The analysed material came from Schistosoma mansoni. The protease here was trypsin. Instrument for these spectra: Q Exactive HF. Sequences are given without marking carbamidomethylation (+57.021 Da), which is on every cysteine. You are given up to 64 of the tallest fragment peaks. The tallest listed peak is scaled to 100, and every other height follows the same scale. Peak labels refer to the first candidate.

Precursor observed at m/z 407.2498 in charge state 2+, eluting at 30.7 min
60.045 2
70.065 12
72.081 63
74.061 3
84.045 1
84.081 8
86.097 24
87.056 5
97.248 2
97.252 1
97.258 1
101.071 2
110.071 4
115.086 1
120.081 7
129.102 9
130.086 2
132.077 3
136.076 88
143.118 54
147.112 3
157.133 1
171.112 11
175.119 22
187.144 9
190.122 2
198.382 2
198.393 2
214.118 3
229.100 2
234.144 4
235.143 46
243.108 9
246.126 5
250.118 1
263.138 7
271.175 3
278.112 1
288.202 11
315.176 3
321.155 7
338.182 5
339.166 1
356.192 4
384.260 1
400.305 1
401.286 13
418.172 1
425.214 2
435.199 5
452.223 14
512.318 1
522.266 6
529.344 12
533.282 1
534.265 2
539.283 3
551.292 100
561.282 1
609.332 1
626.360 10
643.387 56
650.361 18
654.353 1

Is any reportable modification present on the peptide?
No modifications to list.

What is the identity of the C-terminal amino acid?
The residue is arginine (R).

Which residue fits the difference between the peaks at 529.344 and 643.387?
The two peaks differ by 114.043; this matches asparagine (N), residue mass 114.043.

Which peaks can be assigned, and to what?
y1 175.119; y2 288.202; y3 401.286; y4 529.344; y5 643.387; b2 171.112; y2-NH3 271.175; y3-NH3 384.260; y4-NH3 512.318; y5-NH3 626.360; a2 143.118; int(NQI) 356.192; imm. V 72.081; imm. Q-NH3 84.045; imm. L/I 86.097; imm. N 87.056; imm. Q 101.071

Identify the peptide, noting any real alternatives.
AVNQILR - 0.98

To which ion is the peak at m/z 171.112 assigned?
The ion observed at m/z 171.112 is b2. It represents the first 2 residues (AV), charge 1+.